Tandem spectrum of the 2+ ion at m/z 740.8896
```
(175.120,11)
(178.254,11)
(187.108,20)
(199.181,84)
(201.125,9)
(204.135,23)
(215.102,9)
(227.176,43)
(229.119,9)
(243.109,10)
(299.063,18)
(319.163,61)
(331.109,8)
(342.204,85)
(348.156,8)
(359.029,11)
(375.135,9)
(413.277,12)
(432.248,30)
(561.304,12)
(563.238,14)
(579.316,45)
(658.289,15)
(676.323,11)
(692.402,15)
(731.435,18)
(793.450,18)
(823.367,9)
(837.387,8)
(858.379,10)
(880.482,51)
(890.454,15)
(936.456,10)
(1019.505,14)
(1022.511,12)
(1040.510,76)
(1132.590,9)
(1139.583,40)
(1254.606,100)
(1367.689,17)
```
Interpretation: ILDVC(cam)STIFLN(deam)GK
Assignment confidence: very strong
Also possible: none
Modifications: carbamidomethylation on C5 and deamidation on N11 | Formula: C66H109N15O21S | Calculated mass: 1479.7643 Da | Mass error: +0.2 ppm | Intensity explained: 76% | Cleavages seen: 11 of 12 | From protein: Sodium/potassium-transporting ATPase subunit alpha (eat-6, Q27461) | Observed mass: 1479.765 Da | Residues the ladder does not order: G12-K13
Assignments:
```
(175.120,11) (n/a)
(178.254,11) (n/a)
(187.108,20) (y2-NH3)
(199.181,84) (a2)
(201.125,9) (internal LD-CO)
(204.135,23) (y2)
(215.102,9) (internal DV)
(227.176,43) (b2)
(229.119,9) (internal LD)
(243.109,10) (n/a)
(299.063,18) (n/a)
(319.163,61) (y3)
(331.109,8) (n/a)
(342.204,85) (b3)
(348.156,8) (n/a)
(359.029,11) (n/a)
(375.135,9) (internal DVC(cam))
(413.277,12) (n/a)
(432.248,30) (y4)
(561.304,12) (n/a)
(563.238,14) (n/a)
(579.316,45) (y5)
(658.289,15) (n/a)
(676.323,11) (n/a)
(692.402,15) (y6)
(731.435,18) (n/a)
(793.450,18) (y7)
(823.367,9) (n/a)
(837.387,8) (n/a)
(858.379,10) (n/a)
(880.482,51) (y8)
(890.454,15) (n/a)
(936.456,10) (n/a)
(1019.505,14) (n/a)
(1022.511,12) (y9-H2O)
(1040.510,76) (y9)
(1132.590,9) (n/a)
(1139.583,40) (y10)
(1254.606,100) (y11)
(1367.689,17) (y12)
```

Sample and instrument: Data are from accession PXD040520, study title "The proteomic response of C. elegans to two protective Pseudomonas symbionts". This one is from Caenorhabditis elegans. The sample: material: whole body; genotype: wild type; treatment: Escherichia coli OP50 (control); time: 12 h post L4 (young adult); medium: peptone-free medium plates. Digestion protease: trypsin. The peptide ions were fragmented by HCD; the mass spectrometer was Orbitrap Fusion Lumos.